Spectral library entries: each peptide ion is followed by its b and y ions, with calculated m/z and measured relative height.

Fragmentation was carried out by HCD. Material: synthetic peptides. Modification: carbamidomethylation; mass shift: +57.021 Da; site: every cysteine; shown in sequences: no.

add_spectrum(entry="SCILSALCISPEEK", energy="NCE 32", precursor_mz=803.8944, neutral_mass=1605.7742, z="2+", ms2=[(248.070, 100, "b2"), (502.251, 86, "y4"), (1133.551, 73, "y10"), (361.154, 65, "b3"), (589.283, 56, "y5"), (862.398, 43, "y7"), (1246.635, 42, "y11"), (975.482, 36, "y8"), (1046.519, 32, "y9"), (702.367, 16, "y6"), (276.155, 14, "y2"), (1359.719, 13, "y12"), (474.238, 11, "b4"), (632.307, 9, "b6"), (745.391, 5, "b7"), (147.113, 3, "y1"), (405.198, 3, "y3"), (561.270, 3, "b5")])

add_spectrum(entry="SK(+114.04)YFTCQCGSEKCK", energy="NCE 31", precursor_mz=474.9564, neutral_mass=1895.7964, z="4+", ms2=[(629.255, 100, "y10++"), (578.731, 96, "y9++"), (493.241, 49, "b3"), (702.789, 28, "y11++"), (868.365, 28, "y7"), (708.334, 27, "y6"), (434.686, 24, "y7++"), (498.716, 24, "y8++"), (307.143, 22, "y2"), (330.177, 21, "b2"), (640.309, 19, "b4"), (147.113, 15, "y1"), (784.321, 11, "y12++"), (996.424, 10, "y8"), (564.281, 9, "y4"), (651.313, 9, "y5"), (386.156, 8, "y9+++"), (419.839, 6, "y10+++"), (371.182, 5, "b5++"), (354.671, 4, "y6++"), (741.357, 4, "b5"), (326.160, 3, "y5++"), (1156.454, 2, "y9")])

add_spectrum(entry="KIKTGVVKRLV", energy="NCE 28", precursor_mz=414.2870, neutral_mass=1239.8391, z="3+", ms2=[(500.337, 100, "y9++"), (556.879, 96, "y10++"), (515.366, 38, "y4"), (614.435, 25, "y5"), (307.721, 22, "y5++"), (436.290, 20, "y8++"), (871.572, 12, "y8"), (242.186, 9, "b2"), (387.271, 9, "y3"), (627.419, 6, "b6"), (770.525, 6, "y7"), (258.187, 5, "y4++"), (385.766, 4, "y7++"), (314.213, 3, "b6++"), (357.255, 3, "y6++"), (363.747, 3, "b7++"), (427.795, 2, "b8++"), (471.329, 2, "b4"), (726.487, 2, "b7"), (118.086, 1, "y1"), (370.281, 1, "b3"), (528.350, 1, "b5"), (713.503, 1, "y6")])

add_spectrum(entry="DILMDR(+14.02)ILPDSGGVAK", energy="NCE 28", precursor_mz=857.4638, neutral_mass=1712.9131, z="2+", ms2=[(984.555, 100, "b8"), (518.293, 95, "y6"), (1196.634, 84, "b10"), (218.150, 75, "y2"), (730.373, 56, "y8"), (1496.778, 44, "b14"), (1567.815, 41, "b15"), (1397.709, 38, "b13"), (563.833, 34, "y11++"), (147.113, 33, "y1"), (799.950, 26, "y15++"), (843.457, 20, "y9"), (229.118, 9, "b2"), (871.471, 7, "b7"), (1283.666, 7, "b11"), (317.218, 6, "y3"), (342.202, 6, "b3"), (699.358, 6, "b13++"), (743.408, 6, "y14++"), (431.261, 5, "y5")])

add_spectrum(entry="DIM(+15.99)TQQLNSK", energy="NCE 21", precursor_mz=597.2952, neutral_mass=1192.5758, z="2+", ms2=[(483.240, 100, "y8++"), (818.437, 67, "y7"), (965.472, 42, "y8"), (376.154, 33, "b3"), (348.188, 25, "y3"), (229.118, 17, "b2"), (234.145, 17, "y2"), (461.272, 17, "y4"), (589.330, 17, "y5"), (717.389, 17, "y6"), (846.403, 17, "b7")])

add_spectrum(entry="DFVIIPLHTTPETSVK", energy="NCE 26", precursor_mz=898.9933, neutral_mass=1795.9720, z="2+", ms2=[(1209.647, 100, "y11"), (362.171, 67, "b3"), (475.255, 57, "b4"), (605.327, 34, "y11++"), (263.103, 21, "b2"), (661.869, 18, "y12++"), (588.339, 13, "b5"), (1322.731, 12, "y12"), (862.452, 9, "y8"), (660.356, 8, "y6"), (999.511, 8, "y9"), (718.411, 7, "y13++"), (147.113, 4, "y1"), (500.259, 4, "y9++"), (761.404, 4, "y7"), (1112.595, 4, "y10"), (767.946, 3, "y14++"), (841.480, 3, "y15++"), (1435.816, 3, "y13"), (333.213, 2, "y3"), (434.261, 2, "y4"), (1137.630, 2, "b10"), (776.406, 1, "b14++")])

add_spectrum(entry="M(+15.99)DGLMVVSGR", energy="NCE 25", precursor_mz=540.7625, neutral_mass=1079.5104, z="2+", ms2=[(517.309, 100, "y5"), (418.241, 94, "y4"), (319.172, 75, "y3"), (648.350, 69, "y6"), (433.175, 30, "b4"), (263.070, 29, "b2"), (818.455, 25, "y8"), (564.216, 22, "b5"), (320.091, 21, "b3"), (663.284, 20, "b6"), (232.140, 16, "y2"), (761.434, 11, "y7"), (762.352, 10, "b7"), (933.482, 7, "y9"), (175.119, 3, "y1"), (849.384, 2, "b8")])

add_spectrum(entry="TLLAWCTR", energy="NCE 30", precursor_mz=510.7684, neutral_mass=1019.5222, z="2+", ms2=[(806.398, 100, "y6"), (693.314, 70, "y5"), (215.139, 52, "b2"), (622.277, 43, "y4"), (328.223, 11, "b3"), (436.197, 11, "y3"), (175.119, 3, "y1"), (311.642, 3, "y4++"), (403.703, 3, "y6++"), (276.167, 2, "y2"), (399.260, 2, "b4"), (919.482, 2, "y7")])

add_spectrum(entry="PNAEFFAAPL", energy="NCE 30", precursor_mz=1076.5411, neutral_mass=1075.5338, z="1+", ms2=[(412.183, 100, "b4"), (283.140, 77, "b3"), (559.251, 51, "b5"), (212.103, 44, "b2"), (777.357, 29, "b7"), (706.320, 25, "b6"), (229.155, 18, "y2"), (848.394, 18, "b8")])

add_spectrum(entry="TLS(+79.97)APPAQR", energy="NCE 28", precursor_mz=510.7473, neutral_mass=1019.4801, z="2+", ms2=[(568.320, 100, "y5"), (215.139, 42, "b2"), (806.356, 40, "y7"), (284.664, 25, "y5++"), (471.267, 18, "y4"), (639.357, 18, "y6"), (175.119, 5, "y1"), (382.137, 5, "b3"), (303.178, 2, "y2"), (374.215, 1, "y3"), (460.223, 1, "y8++")])

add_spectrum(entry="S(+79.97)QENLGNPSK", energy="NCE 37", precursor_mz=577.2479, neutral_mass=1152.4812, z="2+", ms2=[(331.198, 100, "y3"), (502.262, 54, "y5"), (729.389, 47, "y7"), (858.432, 26, "y8"), (615.346, 24, "y6"), (147.113, 16, "y1"), (234.145, 15, "y2"), (445.241, 13, "y4"), (296.064, 3, "b2")])